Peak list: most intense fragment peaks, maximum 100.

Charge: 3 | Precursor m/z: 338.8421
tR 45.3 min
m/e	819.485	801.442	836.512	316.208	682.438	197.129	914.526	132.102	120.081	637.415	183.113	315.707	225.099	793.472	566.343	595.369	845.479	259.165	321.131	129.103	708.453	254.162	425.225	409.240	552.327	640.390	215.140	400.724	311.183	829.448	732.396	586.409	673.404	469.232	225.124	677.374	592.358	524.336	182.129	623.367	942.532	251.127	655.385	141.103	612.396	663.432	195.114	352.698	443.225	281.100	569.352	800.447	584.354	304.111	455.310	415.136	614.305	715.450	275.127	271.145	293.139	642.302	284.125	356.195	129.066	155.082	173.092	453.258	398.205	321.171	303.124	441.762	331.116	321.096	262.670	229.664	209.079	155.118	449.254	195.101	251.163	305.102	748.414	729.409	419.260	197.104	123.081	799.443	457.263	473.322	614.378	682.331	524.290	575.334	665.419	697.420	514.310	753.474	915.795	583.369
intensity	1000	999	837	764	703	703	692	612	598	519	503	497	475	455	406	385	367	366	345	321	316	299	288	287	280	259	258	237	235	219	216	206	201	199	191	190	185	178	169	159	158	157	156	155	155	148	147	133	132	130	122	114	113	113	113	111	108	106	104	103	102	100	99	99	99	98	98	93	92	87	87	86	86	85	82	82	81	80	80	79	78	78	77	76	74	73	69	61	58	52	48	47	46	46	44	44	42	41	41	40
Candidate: RPGNFSHSL
Confidence in the match: 0.90
PTMs: none
Chemical formula: C44H67N15O13
Precursor error: +0.2 ppm
Precursor neutral mass: 1013.504 Da
Annotated peaks: immonium F = 120.081 | y1+ = 132.102 | b2+ = 254.162 | b3+ = 311.183 | y3+ = 356.195 | b4+ = 425.225 | y4+ = 443.225 | b6-NH3+ = 642.302

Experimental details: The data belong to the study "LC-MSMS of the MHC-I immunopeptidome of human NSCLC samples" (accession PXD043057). Species sampled: Homo sapiens. Conditions of this sample: material: lung tumor tissue; clinical group: non-small cell lung carcinoma; extract: MHC class I immunoprecipitation (W6/32), eluted peptides. Enzyme field: none; sample not digested. The experiment used orbitrap as its mass spectrometer.